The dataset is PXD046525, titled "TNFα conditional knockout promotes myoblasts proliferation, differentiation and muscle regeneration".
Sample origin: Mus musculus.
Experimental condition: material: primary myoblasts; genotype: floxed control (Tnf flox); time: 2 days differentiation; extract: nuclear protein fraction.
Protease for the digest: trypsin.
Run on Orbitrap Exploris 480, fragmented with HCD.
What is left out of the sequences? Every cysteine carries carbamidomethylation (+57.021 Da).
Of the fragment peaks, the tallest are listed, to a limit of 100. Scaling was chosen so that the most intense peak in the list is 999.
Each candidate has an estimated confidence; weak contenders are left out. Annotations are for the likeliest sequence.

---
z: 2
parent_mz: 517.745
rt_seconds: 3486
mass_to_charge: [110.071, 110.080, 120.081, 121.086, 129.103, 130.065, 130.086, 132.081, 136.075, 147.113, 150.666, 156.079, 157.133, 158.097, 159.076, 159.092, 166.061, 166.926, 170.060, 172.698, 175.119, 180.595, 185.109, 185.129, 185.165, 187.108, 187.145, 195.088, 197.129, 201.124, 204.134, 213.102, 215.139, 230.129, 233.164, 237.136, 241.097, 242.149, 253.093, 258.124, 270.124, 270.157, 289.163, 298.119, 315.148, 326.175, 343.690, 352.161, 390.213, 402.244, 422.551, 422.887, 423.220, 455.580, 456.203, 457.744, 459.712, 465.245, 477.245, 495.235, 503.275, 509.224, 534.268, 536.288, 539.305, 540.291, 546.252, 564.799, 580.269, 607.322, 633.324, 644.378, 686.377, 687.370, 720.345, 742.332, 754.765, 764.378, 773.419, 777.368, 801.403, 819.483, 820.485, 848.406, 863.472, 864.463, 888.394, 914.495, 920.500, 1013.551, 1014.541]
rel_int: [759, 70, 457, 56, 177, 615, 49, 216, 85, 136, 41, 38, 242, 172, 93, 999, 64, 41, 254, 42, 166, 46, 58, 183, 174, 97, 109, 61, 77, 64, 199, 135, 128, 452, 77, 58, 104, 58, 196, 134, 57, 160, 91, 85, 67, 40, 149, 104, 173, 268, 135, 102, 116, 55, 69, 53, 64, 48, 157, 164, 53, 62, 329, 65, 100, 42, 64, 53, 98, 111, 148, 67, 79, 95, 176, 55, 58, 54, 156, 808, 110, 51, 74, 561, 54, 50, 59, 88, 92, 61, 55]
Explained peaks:
immonium W 159.092
y7 777.368
y8 848.406
a2 230.129
y5 534.268
y2 204.134
y1-H2O 129.103
y6 720.345
y3 390.213
y4 477.245
y1 147.113
b2 258.124
y6-NH3^2 352.161
y2-NH3 187.108
b3 315.148
y1-NH3 130.086
Peptide candidates:
* WAGWGSWGK [0.99]
Modifications: none; Formula: C51H63N13O11; Calculated mass: 1033.4770 Da; Matched intensity: 35%; Bonds covered: 8 of 8; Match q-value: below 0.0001; Taxon: Mus musculus; Order not fixed by the main ion series: none